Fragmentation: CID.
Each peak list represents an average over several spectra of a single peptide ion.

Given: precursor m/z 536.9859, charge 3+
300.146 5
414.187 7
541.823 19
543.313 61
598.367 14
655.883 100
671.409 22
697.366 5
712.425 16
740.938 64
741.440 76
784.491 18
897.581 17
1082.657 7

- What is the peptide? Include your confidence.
  GAGLDIANLLKPALSR
Chance of being right: 99%
Other candidates: none found

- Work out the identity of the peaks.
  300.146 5 internal-DIA
414.187 7 b5
541.823 19 y10++
543.313 61 y5
598.367 14 y11++
655.883 100 y12++
671.409 22 y6
697.366 5 unknown
712.425 16 y13++
740.938 64 y14++
741.440 76 y14++ isotope
784.491 18 y7
897.581 17 y8
1082.657 7 y10

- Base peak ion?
  m/z 655.883 represents y12++, namely the last 12 residues (DIANLLKPALSR), charge 2+.